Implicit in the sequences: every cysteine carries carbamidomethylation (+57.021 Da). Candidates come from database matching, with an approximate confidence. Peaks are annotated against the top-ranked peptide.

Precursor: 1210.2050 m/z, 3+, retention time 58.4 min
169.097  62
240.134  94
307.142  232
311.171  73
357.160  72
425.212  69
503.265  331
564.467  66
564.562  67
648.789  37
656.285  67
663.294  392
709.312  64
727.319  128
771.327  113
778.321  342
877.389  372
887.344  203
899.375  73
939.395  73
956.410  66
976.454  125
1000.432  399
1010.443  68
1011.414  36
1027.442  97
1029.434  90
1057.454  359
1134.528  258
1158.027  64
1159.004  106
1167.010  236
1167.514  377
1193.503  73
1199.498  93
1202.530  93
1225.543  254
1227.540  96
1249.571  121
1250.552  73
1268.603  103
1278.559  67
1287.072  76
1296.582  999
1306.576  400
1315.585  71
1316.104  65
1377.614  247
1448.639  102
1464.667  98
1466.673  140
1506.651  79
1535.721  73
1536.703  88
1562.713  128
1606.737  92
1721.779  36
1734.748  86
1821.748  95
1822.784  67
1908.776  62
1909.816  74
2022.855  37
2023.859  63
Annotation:
* 1296.582 = b13
* 1306.576 = y12
* 1000.432 = b9
* 663.294 = y5
* 1167.514 = y25++ 13C
* 877.389 = y7
* 1057.454 = b10
* 778.321 = y6
* 503.265 = y4
* 1134.528 = y10
* 1225.543 = b12
* 1377.614 = y13
* 1167.010 = y25++
* 307.142 = y2
* 887.344 = b8
* 727.319 = b7
* 1562.713 = y16
* 976.454 = y8
* 1249.571 = y11
* 1448.639 = y14
* 1464.667 = b15
* 1821.748 = y19
* 240.134 = int PAA
* 1202.530 = y26++
* 1606.737 = b17
* 1734.748 = y18
* 1193.503 = y26-H2O++
* 1535.721 = b16
* 311.171 = int AAPA
* 357.160 = int CPV
* 425.212 = int PAAAN
* 656.285 = b6
* 1278.559 = b13-H2O
* 709.312 = b7-H2O
* 2023.859 = y21 13C
* 169.097 = int PA
* 1908.776 = y20
* 2022.855 = y21
* 648.789 = b13++
Proposed peptides:
#1 LHSACSACLGPAAPAAANSSGDGGAAGDGTVVDCPVCK (prob. 99%)
Calculated monoisotopic mass: 3627.5811 Da | Share of listed intensity explained: 79% | Source protein: Transcription intermediary factor 1-beta (TRIM28, Q13263) | Neutral mass: 3627.593 Da | Order not shown by the fragments: L1-S6, P11-A12, P14-A15, G21-D22, G29-T30, P35-V36, C37-K38

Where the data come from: Taxon: Homo sapiens. Sample conditions: strain: NB4; material: cells; medium: RPMI-1640; method: label-free nanoLC-MS/MS, Q Exactive, Top10 HCD. Dissociation method: HCD.